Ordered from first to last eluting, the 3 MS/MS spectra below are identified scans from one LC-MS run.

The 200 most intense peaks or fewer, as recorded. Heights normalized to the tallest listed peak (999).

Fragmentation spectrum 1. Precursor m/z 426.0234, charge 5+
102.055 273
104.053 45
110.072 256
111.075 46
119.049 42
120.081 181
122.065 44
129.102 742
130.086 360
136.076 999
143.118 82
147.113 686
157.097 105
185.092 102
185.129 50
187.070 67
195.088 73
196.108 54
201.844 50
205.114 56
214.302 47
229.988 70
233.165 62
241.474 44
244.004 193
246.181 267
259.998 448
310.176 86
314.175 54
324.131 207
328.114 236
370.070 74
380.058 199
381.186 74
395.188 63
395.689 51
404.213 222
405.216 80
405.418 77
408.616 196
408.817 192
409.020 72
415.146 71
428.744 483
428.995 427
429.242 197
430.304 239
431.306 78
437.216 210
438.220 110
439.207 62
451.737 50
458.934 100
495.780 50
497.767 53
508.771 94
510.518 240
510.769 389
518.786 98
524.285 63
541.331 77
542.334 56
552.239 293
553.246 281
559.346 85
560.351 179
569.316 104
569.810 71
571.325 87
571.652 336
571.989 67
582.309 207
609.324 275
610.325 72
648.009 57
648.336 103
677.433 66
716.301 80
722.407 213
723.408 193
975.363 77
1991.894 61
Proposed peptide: SPDDPARHITGEKLGELYK
Posterior probability: 0.90
Lower-ranked matches: none
Precursor error: +0.1 ppm | Share of listed intensity explained: 41% | Organism: Homo sapiens
Peak identities: 102.055 = imm(E) | 110.072 = imm(H) | 111.075 = imm(H) isotope | 129.102 = y1-18 | 130.086 = y1-17 | 136.076 = imm(Y) | 147.113 = y1 | 157.097 = a2 | 185.092 = b2 | 310.176 = y2 | 328.114 = int PDD | 408.616 = y18^5+ | 408.817 = y18^5+ isotope | 409.020 = y18^5+ 2nd isotope | 415.146 = b4 | 518.786 = y9^2+ | 569.316 = y10^2+ | 571.325 = y15^3+ | 609.324 = y5 | 610.325 = y5 isotope | 648.009 = y17^3+ | 722.407 = y6 | 723.408 = y6 isotope

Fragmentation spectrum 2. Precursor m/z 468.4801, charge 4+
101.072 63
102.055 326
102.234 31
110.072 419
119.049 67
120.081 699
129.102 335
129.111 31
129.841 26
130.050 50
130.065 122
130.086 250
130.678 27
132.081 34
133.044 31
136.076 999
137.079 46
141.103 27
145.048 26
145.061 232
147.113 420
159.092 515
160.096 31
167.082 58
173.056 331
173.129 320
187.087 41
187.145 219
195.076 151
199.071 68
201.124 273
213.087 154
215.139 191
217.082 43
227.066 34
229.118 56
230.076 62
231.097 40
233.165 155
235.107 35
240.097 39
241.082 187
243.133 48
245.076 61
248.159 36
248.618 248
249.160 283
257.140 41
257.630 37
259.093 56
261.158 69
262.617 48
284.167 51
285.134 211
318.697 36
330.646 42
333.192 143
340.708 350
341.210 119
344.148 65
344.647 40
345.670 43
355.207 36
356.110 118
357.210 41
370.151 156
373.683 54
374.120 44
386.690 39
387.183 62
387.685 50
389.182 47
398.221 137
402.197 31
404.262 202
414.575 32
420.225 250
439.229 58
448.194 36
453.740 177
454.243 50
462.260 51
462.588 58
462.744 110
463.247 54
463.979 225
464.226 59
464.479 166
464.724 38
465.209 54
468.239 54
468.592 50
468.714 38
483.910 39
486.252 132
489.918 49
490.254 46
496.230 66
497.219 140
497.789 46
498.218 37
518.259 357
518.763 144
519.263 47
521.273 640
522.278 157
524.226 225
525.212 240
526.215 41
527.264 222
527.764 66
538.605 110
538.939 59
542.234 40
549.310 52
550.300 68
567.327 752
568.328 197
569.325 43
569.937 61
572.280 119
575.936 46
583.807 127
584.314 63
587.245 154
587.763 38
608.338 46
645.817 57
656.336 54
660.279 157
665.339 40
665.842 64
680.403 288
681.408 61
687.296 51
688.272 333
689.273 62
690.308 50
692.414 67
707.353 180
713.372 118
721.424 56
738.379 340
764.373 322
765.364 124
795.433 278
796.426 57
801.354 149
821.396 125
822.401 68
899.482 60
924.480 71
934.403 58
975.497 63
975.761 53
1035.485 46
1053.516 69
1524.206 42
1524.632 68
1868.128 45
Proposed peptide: QEFHYIEEDLYRTK
Posterior probability: 0.99
Lower-ranked matches: none
Precursor error: +0.8 ppm | Share of listed intensity explained: 56% | Organism: Homo sapiens
Peak identities: 101.072 = a1 | 102.055 = imm(E) | 110.072 = imm(H) | 120.081 = imm(F) | 129.102 = y1-18 | 130.086 = y1-17 | 136.076 = imm(Y) | 137.079 = imm(Y) isotope | 147.113 = y1 | 201.124 = int DL-28 | 215.139 = int IE-28 | 217.082 = int ED-28 | 227.066 = int ED-18 | 229.118 = int DL | 231.097 = int EE-28 | 240.097 = b2-18 | 241.082 = b2-17 | 243.133 = int IE | 245.076 = int ED | 248.159 = y2 | 257.140 = int FH-28 | 259.093 = int EE | 262.617 = b4-18^2+ | 284.167 = y4^2+ | 285.134 = int FH | 340.708 = y5^2+ | 341.210 = y5^2+ isotope | 344.148 = b5-18^2+ | 344.647 = b5-18^2+ isotope | 356.110 = int EED-18 | 374.120 = int EED | 398.221 = y6^2+ | 404.262 = y3 | 453.740 = y7-18^2+ | 454.243 = y7-18^2+ isotope | 462.744 = y7^2+ | 463.247 = y7^2+ isotope | 463.979 = p-18^4+ | 464.226 = p-17^4+ | 465.209 = b7-18^2+ | 518.259 = y8-18^2+ | 518.763 = y8-18^2+ isotope | 519.263 = y8-18^2+ 2nd isotope | 524.226 = b4-18 | 525.212 = b4-17 | 526.215 = b4-17 isotope | 527.264 = y8^2+ | 527.764 = y8^2+ isotope | 538.605 = y12^3+ | 538.939 = y12^3+ isotope | 542.234 = b4 | 549.310 = y4-18 | 550.300 = y4-17 | 567.327 = y4 | 568.328 = y4 isotope | 583.807 = y9^2+ | 584.314 = y9^2+ isotope | 587.245 = b9-18^2+ | 656.336 = y10-18^2+ | 665.339 = y10^2+ | 665.842 = y10^2+ isotope | 680.403 = y5 | 681.408 = y5 isotope | 687.296 = b5-18 | 688.272 = b5-17 | 689.273 = b5-17 isotope | 795.433 = y6 | 801.354 = b6-17 | 924.480 = y7 | 1053.516 = y8

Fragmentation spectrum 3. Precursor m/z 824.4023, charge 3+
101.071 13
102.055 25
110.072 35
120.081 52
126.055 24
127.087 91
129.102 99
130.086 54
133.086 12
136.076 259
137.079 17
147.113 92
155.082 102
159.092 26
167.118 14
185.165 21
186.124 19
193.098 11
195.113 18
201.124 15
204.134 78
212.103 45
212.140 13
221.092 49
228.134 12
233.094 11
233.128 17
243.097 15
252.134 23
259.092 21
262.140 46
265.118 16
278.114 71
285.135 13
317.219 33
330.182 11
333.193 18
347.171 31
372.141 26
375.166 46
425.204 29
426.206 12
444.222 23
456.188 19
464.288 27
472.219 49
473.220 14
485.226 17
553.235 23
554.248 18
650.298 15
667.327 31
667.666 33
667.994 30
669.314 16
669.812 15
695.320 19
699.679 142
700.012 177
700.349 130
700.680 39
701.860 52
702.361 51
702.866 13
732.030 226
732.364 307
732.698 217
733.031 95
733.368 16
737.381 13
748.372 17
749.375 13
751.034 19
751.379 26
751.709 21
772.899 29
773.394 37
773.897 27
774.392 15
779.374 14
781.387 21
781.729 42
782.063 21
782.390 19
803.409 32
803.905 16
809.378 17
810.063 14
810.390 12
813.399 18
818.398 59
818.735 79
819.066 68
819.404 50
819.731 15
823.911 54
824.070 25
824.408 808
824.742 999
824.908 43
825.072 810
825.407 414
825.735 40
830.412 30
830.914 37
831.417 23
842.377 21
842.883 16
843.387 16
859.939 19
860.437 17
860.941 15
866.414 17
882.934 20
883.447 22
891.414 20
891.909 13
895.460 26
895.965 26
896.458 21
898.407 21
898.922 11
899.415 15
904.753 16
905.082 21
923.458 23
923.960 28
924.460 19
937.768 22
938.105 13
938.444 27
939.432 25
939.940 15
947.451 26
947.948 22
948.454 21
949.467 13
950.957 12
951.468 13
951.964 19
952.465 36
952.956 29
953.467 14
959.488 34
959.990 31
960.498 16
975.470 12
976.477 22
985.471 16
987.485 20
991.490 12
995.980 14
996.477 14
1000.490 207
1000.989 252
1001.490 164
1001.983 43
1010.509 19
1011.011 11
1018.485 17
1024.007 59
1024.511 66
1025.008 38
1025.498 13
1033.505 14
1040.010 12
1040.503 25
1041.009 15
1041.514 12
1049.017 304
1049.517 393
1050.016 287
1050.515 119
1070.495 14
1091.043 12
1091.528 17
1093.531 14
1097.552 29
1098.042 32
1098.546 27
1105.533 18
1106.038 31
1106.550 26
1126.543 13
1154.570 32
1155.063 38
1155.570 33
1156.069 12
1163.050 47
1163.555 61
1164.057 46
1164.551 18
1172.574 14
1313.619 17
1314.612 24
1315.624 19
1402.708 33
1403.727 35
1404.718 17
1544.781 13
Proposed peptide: YGGPPPGWDAAPPERGC[+57.0215]EIFIGK
Posterior probability: 0.99
Lower-ranked matches: none
Precursor error: +4.5 ppm | Share of listed intensity explained: 46% | Organism: Homo sapiens
Peak identities: 102.055 = imm(E) | 120.081 = imm(F) | 127.087 = int GP-28 | 129.102 = y1-18 | 130.086 = y1-17 | 136.076 = imm(Y) | 137.079 = imm(Y) isotope | 147.113 = y1 | 155.082 = int GP | 159.092 = imm(W) | 167.118 = int PP-28 | 186.124 = y2-18 | 193.098 = a2 | 195.113 = int PP | 204.134 = y2 | 212.103 = int GGP | 221.092 = b2 | 252.134 = int GPP | 278.114 = b3 | 317.219 = y3 | 347.171 = a4 | 375.166 = b4 | 444.222 = a5 | 456.188 = int PGWD | 464.288 = y4 | 472.219 = b5 | 473.220 = b5 isotope | 650.298 = int PPPGWD | 701.860 = y12^2+ | 702.361 = y12^2+ isotope | 702.866 = y12^2+ 2nd isotope | 732.030 = y20^3+ | 732.364 = y20^3+ isotope | 732.698 = y20^3+ 2nd isotope | 733.031 = y20^3+ 3rd isotope | 737.381 = y13^2+ | 751.034 = y21^3+ | 772.899 = y14^2+ | 818.398 = p-18^3+ | 818.735 = p-18^3+ isotope | 819.066 = p-18^3+ 2nd isotope | 819.404 = p-18^3+ 3rd isotope | 830.412 = y15^2+ | 830.914 = y15^2+ isotope | 831.417 = y15^2+ 2nd isotope | 923.458 = y8 | 924.460 = y8 isotope | 951.964 = y17^2+ | 952.465 = y17^2+ isotope | 991.490 = y18-18^2+ | 1000.490 = y18^2+ | 1000.989 = y18^2+ isotope | 1001.490 = y18^2+ 2nd isotope | 1001.983 = y18^2+ 3rd isotope | 1040.010 = y19-18^2+ | 1040.503 = y19-17^2+ | 1041.009 = y19-17^2+ isotope | 1041.514 = y19-17^2+ 2nd isotope | 1049.017 = y19^2+ | 1049.517 = y19^2+ isotope | 1050.016 = y19^2+ 2nd isotope | 1050.515 = y19^2+ 3rd isotope | 1097.552 = y20^2+ | 1154.570 = y22^2+ | 1155.063 = y22^2+ isotope | 1155.570 = y22^2+ 2nd isotope | 1156.069 = y22^2+ 3rd isotope | 1163.050 = b22^2+ | 1163.555 = b22^2+ isotope | 1164.057 = b22^2+ 2nd isotope | 1164.551 = b22^2+ 3rd isotope | 1402.708 = y12 | 1544.781 = y14

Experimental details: The sample derives from Homo sapiens. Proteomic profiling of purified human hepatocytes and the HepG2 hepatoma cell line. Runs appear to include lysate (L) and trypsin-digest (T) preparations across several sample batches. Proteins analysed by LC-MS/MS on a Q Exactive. Digestion was done with trypsin. Ion dissociation was performed by HCD.